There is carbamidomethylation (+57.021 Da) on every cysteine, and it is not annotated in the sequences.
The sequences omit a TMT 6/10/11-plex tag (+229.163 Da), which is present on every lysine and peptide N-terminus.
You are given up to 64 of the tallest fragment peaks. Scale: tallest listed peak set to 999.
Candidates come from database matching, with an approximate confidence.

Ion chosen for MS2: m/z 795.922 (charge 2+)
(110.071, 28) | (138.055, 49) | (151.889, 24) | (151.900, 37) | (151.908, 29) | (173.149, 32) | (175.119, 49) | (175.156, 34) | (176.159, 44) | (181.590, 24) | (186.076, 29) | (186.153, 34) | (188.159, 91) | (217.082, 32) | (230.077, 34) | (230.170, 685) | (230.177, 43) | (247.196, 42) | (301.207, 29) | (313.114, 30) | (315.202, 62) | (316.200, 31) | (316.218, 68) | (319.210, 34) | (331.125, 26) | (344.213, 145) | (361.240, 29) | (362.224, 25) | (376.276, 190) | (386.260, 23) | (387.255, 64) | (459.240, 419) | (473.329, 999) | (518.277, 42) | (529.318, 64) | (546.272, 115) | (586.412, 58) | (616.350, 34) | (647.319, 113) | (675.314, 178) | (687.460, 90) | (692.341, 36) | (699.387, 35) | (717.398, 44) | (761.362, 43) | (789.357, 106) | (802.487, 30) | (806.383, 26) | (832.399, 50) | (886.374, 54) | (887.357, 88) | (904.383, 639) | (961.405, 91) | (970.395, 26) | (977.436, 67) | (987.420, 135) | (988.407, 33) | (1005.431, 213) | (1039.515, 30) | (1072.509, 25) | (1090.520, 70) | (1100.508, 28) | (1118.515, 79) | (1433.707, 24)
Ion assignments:
mz,ion
376.276,y1
473.329,y2
586.412,y3
687.460,y4
802.487,y5
344.213,b1
459.240,b2
546.272,b3
675.314,b4
789.357,b5
904.383,b6
1005.431,b7
1118.515,b8
886.374,b6-H2O
887.357,b6-NH3
987.420,b7-H2O
988.407,b7-NH3
1100.508,b8-H2O
316.218,a1
518.277,a3
647.319,a4
761.362,a5
977.436,a7
1090.520,a8
217.082,int SE
230.077,int ND
313.114,int SEN-H2O
331.125,int SEN
230.170,intact tag
Possible sequences:
  NDSENDTLPK (very high)
PTMs: only the fixed ones | Elemental formula: C61[13C]8H113N15[15N]2O25 | Calculated monoisotopic mass: 1589.8303 Da | Matched intensity: 78% | Backbone bonds with an ion: 9 of 9 | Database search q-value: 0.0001 | Measured neutral mass: 1589.829 Da | Stretches of unproven order: none

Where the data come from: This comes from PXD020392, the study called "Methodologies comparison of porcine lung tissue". This one is from Sus scrofa domesticus. Sample details: material: lung tissue; tmt mix: control and hydrogen sulfide inhalation lung samples; fraction: fraction 4. Enzymatic digestion was performed using trypsin. Spectra were recorded on Orbitrap Fusion Lumos using HCD fragmentation.